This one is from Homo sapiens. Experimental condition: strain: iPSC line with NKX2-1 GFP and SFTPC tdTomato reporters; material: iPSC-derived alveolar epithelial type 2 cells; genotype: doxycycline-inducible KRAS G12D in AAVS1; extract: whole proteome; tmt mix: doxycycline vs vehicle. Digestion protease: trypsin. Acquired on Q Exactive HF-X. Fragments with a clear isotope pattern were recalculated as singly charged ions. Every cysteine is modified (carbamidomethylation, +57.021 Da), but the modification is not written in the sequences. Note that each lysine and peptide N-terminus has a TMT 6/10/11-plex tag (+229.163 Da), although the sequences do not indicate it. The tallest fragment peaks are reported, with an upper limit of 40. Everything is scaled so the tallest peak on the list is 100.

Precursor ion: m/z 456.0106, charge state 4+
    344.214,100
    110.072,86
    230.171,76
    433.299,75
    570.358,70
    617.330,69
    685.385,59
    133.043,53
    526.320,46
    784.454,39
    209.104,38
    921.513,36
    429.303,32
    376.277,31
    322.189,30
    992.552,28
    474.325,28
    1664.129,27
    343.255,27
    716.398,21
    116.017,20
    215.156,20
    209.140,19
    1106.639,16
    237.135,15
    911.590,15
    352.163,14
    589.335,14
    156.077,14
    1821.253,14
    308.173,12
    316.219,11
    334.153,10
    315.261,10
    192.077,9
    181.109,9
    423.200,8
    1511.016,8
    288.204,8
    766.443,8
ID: NICVLAHVDHGK
Probability: 99%
PTMs: only the fixed ones
Chemical formula: C74[13C]8H135N21[15N]2O21S
Theoretical neutral mass: 1820.0133 Da
Error: +0.0 ppm
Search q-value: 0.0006
Observed mass: 1820.013 Da
What each peak is:
376.277: y1
433.299: y2
570.358: y3
685.385: y4
784.454: y5
921.513: y6
992.552: y7
344.214: b1
617.330: b3
716.398: b4
766.443: y5-H2O
316.219: a1
429.303: a2
589.335: a3
181.109: internal AH-CO
209.104: internal AH
209.140: internal HV-CO
237.135: internal HV
308.173: internal AHV
322.189: internal LAH
352.163: internal HVD
423.200: internal AHVD
110.072: immonium H
133.043: immonium C(cam)
230.171: whole tag